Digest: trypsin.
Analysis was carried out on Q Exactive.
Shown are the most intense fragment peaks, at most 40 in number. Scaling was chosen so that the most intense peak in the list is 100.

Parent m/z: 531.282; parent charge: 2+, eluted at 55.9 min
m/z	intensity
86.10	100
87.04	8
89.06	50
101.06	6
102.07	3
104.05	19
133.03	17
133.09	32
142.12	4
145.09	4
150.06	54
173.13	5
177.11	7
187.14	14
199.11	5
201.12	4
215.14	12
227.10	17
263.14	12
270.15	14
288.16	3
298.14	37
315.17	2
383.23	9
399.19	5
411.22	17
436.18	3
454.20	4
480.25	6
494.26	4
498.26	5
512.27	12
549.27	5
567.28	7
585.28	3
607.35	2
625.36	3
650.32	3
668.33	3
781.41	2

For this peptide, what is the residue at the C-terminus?
The residue is methionine (M).

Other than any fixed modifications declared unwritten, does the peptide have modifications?
No, there is none to report.

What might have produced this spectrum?
- ITPEALSSIM (98%)

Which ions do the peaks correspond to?
y1 150.06, y2 263.14, b2 215.14, b5 512.27, b6 625.36, b5-H2O 494.26, b6-H2O 607.35, b8-H2O 781.41, a2 187.14, int. LS-CO 173.13, int. TP 199.11, int. LS 201.12, int. PE 227.10, int. LSS-H2O 270.15, int. LSS 288.16, int. PEA 298.14, int. TPEA 399.19, int. PEAL 411.22, int. PEALS 498.26, immonium L/I 86.10, immonium M 104.05

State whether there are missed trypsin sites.
No.

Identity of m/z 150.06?
Peak at m/z 150.06, assigned y1: the last residue (M), charge 1+.